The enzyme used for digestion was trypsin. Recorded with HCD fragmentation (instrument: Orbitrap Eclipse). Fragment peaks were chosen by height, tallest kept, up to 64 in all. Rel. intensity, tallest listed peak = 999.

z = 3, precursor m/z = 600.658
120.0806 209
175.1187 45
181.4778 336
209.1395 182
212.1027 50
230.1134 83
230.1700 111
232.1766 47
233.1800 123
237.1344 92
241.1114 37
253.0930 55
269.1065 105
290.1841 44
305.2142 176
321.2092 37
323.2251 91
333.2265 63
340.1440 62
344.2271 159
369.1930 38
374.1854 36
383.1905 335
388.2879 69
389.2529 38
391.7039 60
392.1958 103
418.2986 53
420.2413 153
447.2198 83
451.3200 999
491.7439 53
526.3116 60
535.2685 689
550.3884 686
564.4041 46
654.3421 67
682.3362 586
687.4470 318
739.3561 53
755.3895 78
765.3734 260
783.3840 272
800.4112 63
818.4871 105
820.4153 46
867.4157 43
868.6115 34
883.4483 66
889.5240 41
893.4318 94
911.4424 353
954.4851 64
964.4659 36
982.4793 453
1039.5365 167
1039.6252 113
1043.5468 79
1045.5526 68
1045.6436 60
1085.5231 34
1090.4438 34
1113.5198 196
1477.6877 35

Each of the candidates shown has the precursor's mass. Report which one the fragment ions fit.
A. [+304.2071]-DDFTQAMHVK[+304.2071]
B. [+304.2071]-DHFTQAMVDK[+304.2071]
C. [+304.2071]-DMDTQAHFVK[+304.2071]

Candidate A, [+304.2071]-DDFTQAMHVK[+304.2071].

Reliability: 0.99
Peak annotations: [(120.0806, "immonium F"), (209.1395, "int. HV-CO"), (212.1027, "int. TQ-H2O"), (230.1134, "int. TQ"), (237.1344, "int. HV"), (241.1114, "int. MH-CO"), (269.1065, "int. MH"), (305.2142, "cleaved tag"), (340.1440, "int. AMH"), (344.2271, "y3^2"), (420.2413, "b1"), (451.3200, "y1"), (535.2685, "b2"), (550.3884, "y2"), (654.3421, "a3"), (682.3362, "b3"), (687.4470, "y3"), (755.3895, "a4"), (765.3734, "b4-H2O"), (783.3840, "b4"), (818.4871, "y4"), (883.4483, "a5"), (889.5240, "y5"), (893.4318, "b5-H2O"), (911.4424, "b5"), (954.4851, "a6"), (964.4659, "b6-H2O"), (982.4793, "b6"), (1085.5231, "a7"), (1113.5198, "b7")]